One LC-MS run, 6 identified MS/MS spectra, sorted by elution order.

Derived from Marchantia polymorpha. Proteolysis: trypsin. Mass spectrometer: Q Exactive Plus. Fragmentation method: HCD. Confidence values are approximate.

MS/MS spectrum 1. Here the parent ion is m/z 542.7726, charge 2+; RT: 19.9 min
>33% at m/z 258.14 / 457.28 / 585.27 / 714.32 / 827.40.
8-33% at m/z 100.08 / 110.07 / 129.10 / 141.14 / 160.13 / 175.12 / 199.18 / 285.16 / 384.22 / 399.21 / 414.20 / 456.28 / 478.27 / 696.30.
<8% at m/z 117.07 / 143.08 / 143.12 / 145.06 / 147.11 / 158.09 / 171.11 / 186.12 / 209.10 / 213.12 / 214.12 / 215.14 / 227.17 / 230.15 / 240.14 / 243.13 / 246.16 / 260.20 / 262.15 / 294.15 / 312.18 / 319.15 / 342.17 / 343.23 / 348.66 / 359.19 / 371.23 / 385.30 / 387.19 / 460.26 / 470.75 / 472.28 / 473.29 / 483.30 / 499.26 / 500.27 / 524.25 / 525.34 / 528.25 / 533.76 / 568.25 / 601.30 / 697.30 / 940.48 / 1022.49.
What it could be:
* SGLIEGESHR | 0.99
Bonds covered: 9 of 9
Assignments: 110.07 -> imm. H, 117.07 -> a2, 143.12 -> internal-GL-CO, 145.06 -> b2, 158.09 -> y1-NH3, 171.11 -> internal-GL, 175.12 -> y1, 199.18 -> internal-LI-CO, 215.14 -> internal-IE-CO, 227.17 -> internal-LI, 230.15 -> a3, 240.14 -> b3-H2O, 243.13 -> internal-IE, 258.14 -> b3, 312.18 -> y2, 343.23 -> a4, 348.66 -> y6-H2O^2, 371.23 -> b4, 399.21 -> y3, 414.20 -> y7^2, 470.75 -> y8^2, 472.28 -> a5, 499.26 -> y9^2, 500.27 -> b5, 528.25 -> y4, 533.76 -> p-H2O^2, 568.25 -> y5-NH3, 585.27 -> y5, 696.30 -> y6-H2O, 714.32 -> y6, 827.40 -> y7, 940.48 -> y8

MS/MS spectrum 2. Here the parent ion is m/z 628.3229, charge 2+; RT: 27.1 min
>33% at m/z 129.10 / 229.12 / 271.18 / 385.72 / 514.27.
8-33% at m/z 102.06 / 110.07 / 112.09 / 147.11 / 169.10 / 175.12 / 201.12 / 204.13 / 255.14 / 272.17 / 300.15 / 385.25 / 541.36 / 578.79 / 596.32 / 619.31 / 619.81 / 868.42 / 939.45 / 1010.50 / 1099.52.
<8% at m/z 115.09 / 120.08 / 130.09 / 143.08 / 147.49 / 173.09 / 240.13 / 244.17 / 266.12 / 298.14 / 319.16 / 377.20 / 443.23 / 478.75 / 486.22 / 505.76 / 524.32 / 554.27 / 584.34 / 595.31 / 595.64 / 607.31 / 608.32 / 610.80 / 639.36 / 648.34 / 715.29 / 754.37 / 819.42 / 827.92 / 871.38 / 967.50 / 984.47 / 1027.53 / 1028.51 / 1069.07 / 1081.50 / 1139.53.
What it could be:
* VEAADNDRLPR | 0.99
Bonds covered: 9 of 10 | Taxon: Marchantia polymorpha
Assignments: 102.06 -> imm. E, 112.09 -> imm. R-NH3, 115.09 -> internal-AA-CO, 143.08 -> internal-AA, 175.12 -> y1, 201.12 -> a2, 229.12 -> b2, 255.14 -> y2-NH3, 272.17 -> y2, 300.15 -> b3, 377.20 -> y6-NH3^2, 385.25 -> y3, 385.72 -> y6^2, 443.23 -> y7^2, 478.75 -> y8^2, 486.22 -> b5, 505.76 -> y9-NH3^2, 514.27 -> y9^2, 524.32 -> y4-NH3, 541.36 -> y4, 578.79 -> y10^2, 619.31 -> p-H2O^2, 619.81 -> p-NH3^2, 639.36 -> y5-NH3, 715.29 -> b7, 868.42 -> y7-NH3, 871.38 -> b8, 939.45 -> y8-NH3, 984.47 -> b9, 1010.50 -> y9-NH3, 1027.53 -> y9, 1139.53 -> y10-NH3

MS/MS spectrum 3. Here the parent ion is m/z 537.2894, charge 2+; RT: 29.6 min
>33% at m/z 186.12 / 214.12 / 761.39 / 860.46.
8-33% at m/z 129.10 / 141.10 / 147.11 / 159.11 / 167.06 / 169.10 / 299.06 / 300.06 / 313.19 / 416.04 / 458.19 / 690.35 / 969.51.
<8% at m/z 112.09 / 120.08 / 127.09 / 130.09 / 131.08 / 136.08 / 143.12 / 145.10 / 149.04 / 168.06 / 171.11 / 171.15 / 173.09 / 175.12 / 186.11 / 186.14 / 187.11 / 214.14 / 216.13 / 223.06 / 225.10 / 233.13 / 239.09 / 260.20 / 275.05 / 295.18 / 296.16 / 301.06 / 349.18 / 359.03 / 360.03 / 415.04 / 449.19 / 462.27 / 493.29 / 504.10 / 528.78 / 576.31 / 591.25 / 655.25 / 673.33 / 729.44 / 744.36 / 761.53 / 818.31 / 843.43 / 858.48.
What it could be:
* NVVANNLSSR | 0.99
Bonds covered: 7 of 9 | Taxon: Marchantia polymorpha
Assignments: 112.09 -> imm. R-NH3, 143.12 -> internal-VA-CO, 171.11 -> internal-VA, 175.12 -> y1, 186.12 -> a2, 214.12 -> b2, 295.18 -> b3-H2O, 296.16 -> b3-NH3, 313.19 -> b3, 349.18 -> y3, 462.27 -> y4, 576.31 -> y5, 673.33 -> y6-NH3, 690.35 -> y6, 744.36 -> y7-NH3, 761.39 -> y7, 843.43 -> y8-NH3, 860.46 -> y8

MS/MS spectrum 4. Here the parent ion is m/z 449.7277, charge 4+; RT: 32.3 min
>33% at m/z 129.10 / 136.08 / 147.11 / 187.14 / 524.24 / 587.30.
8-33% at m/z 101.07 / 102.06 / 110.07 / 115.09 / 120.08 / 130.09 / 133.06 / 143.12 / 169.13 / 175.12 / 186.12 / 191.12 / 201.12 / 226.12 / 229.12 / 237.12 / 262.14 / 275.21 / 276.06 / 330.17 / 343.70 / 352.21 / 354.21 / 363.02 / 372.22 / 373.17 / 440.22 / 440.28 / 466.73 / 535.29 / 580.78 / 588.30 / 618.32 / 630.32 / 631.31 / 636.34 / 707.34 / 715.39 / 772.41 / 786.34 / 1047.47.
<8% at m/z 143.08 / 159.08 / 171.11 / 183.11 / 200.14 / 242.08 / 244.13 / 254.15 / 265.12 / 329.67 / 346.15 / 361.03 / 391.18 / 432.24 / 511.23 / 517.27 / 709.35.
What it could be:
* KAATYTIDC[Carbamidomethyl]GKPVEDK | 0.99
Bonds covered: 12 of 15 | Taxon: Marchantia polymorpha
Assignments: 102.06 -> imm. E, 115.09 -> internal-AA-CO, 129.10 -> y1-H2O, 130.09 -> y1-NH3, 136.08 -> imm. Y, 143.08 -> internal-AA, 147.11 -> y1, 183.11 -> b2-NH3, 186.12 -> internal-GK, 200.14 -> b2, 201.12 -> internal-ID-CO, 229.12 -> internal-ID, 237.12 -> internal-TY-CO, 244.13 -> y2-H2O, 254.15 -> b3-NH3, 262.14 -> y2, 265.12 -> internal-TY, 276.06 -> internal-DC[Carbamidomethyl], 346.15 -> internal-C[Carbamidomethyl]GK, 354.21 -> b4-H2O, 372.22 -> b4, 373.17 -> y3-H2O, 391.18 -> y3, 466.73 -> y8^2, 517.27 -> b5-H2O, 524.24 -> y9^2, 535.29 -> b5, 580.78 -> y10^2, 587.30 -> y5, 618.32 -> b6-H2O, 631.31 -> y11^2, 636.34 -> b6, 715.39 -> y6, 772.41 -> y7, 1047.47 -> y9

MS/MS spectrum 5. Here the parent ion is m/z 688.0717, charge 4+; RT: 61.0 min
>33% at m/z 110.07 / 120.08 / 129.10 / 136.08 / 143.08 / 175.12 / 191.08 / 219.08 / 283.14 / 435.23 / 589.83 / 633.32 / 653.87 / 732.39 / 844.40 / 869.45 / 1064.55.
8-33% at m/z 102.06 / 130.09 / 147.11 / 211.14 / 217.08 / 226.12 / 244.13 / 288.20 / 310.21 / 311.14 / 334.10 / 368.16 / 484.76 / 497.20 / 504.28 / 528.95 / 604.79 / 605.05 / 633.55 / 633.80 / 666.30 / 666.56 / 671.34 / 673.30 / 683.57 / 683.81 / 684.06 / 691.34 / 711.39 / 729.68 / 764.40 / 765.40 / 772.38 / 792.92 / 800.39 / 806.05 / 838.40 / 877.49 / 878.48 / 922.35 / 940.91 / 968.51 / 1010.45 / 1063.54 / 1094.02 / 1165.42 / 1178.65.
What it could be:
* SMDTKDDENEYDKPIVHVESIER | 0.99
Bonds covered: 16 of 22 | Taxon: Marchantia polymorpha
Assignments: 102.06 -> imm. E, 110.07 -> imm. H, 136.08 -> imm. Y, 175.12 -> y1, 191.08 -> a2, 211.14 -> internal-PI, 217.08 -> internal-DT, 219.08 -> b2, 244.13 -> y4-NH3^2, 310.21 -> internal-PIV, 334.10 -> b3, 435.23 -> y7^2, 484.76 -> y8^2, 504.28 -> y4, 528.95 -> y13^3, 589.83 -> y10^2, 604.79 -> y20^4, 605.05 -> y20^4 isotope, 633.32 -> y5, 633.55 -> y21^4, 633.80 -> y21^4 isotope, 653.87 -> y11^2, 673.30 -> b17^3, 683.57 -> p-H2O^4, 683.81 -> p-NH3^4, 684.06 -> p-NH3^4 isotope, 691.34 -> y17^3, 711.39 -> y12^2, 729.68 -> y18^3, 732.39 -> y6, 772.38 -> y19^3, 792.92 -> y13^2, 806.05 -> y20^3, 844.40 -> y21^3, 869.45 -> y7, 922.35 -> b8, 940.91 -> b16^2, 968.51 -> y8, 1094.02 -> y18^2, 1165.42 -> b10, 1178.65 -> y10
Probable co-eluting peptide: FYGEITQQM[Oxidation]LK/2 at m/z 687.34, with 147.11 -> y1, 311.14 -> b2, 368.16 -> b3, 497.20 -> b4, 764.40 -> y6, 1063.54 -> y9

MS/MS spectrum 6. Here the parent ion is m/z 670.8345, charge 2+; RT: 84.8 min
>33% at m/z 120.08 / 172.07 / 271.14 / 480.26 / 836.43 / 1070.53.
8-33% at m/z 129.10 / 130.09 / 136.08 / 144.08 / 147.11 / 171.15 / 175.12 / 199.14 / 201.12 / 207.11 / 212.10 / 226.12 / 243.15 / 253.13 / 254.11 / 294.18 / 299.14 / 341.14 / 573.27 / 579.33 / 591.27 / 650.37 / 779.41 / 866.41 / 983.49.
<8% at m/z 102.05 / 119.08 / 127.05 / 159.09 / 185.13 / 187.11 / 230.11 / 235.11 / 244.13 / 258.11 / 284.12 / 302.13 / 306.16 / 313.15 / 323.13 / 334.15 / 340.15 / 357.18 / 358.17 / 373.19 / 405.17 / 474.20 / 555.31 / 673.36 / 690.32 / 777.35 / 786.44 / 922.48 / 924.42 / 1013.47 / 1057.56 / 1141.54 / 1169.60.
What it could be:
* NGVSFGEAVWFK | 0.99
Bonds covered: 10 of 11
Assignments: 102.05 -> imm. E, 120.08 -> imm. F, 129.10 -> y1-H2O, 130.09 -> y1-NH3, 144.08 -> a2, 147.11 -> y1, 159.09 -> imm. W, 172.07 -> b2, 187.11 -> internal-VS, 207.11 -> internal-SF-CO, 226.12 -> internal-GVS-H2O, 235.11 -> internal-SF, 243.15 -> a3, 244.13 -> internal-GVS, 253.13 -> b3-H2O, 254.11 -> b3-NH3, 258.11 -> internal-GEA, 271.14 -> b3, 294.18 -> y2, 306.16 -> internal-WF-CO, 334.15 -> internal-WF, 341.14 -> b4-NH3, 358.17 -> b4, 405.17 -> internal-FGEA, 480.26 -> y3, 579.33 -> y4, 650.37 -> y5, 779.41 -> y6, 836.43 -> y7, 983.49 -> y8, 1070.53 -> y9, 1169.60 -> y10
Probable co-eluting peptide: LAVDGVLAAVGAER/2 at m/z 670.88, with 175.12 -> y1, 185.13 -> b2, 555.31 -> b6, 673.36 -> y7, 786.44 -> y8, 1057.56 -> y11